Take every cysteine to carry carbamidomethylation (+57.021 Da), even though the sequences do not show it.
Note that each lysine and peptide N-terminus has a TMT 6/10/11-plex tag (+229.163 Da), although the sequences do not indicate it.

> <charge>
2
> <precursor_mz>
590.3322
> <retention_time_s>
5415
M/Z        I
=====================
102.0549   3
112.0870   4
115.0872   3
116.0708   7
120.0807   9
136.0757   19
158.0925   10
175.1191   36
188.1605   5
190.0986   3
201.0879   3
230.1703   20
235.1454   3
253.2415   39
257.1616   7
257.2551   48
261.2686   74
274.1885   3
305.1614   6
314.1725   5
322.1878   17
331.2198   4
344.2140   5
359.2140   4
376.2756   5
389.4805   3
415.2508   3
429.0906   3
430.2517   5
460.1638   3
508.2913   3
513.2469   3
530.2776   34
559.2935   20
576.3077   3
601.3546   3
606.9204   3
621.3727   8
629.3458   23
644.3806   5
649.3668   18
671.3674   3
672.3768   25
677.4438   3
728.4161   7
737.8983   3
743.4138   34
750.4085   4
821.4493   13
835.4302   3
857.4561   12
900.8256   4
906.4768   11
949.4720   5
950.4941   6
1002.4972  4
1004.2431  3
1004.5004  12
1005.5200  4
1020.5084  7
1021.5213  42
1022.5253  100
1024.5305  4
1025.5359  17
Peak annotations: {"y1": 175.1191, "y2": 274.1885, "y4": 508.2913, "y5": 621.3727, "y6": 750.4085, "y7": 821.4493, "b1": 359.2140, "b2": 430.2517, "b3": 559.2935, "b4": 672.3768, "b5": 743.4138, "b6": 906.4768, "y1-NH3": 158.0925, "y2-NH3": 257.1616, "a1": 331.2198, "a4": 644.3806, "internal-AEL": 314.1725, "Imm-E": 102.0549, "Imm-R-NH3": 112.0870, "Imm-Y": 136.0757, "cleaved tag": 230.1703}
Candidate peptides:
1) EAELAYVR | 99%
Chemical formula: C50[13C]4H87N12[15N]O16
Monoisotopic mass: 1178.6498 Da
Precursor error: +0.0 ppm
Matched intensity: 30%
Source protein: Major vault protein (MGAL_10B032723, A0A8B6C603)
Position in protein: 806-813
Species: Mytilus galloprovincialis

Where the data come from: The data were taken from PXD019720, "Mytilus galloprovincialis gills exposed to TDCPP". The biological material was derived from Mytilus galloprovincialis. Sample details: run type: fraction series; material: gills; mixed conditions: control, solvent control (acetone) and TDCPP 10 µg/L at 7 and 28 days; extract: high pH reversed-phase peptide fraction; fraction: fraction 2. The proteins underwent trypsin digestion. Data acquired on LTQ Orbitrap Elite.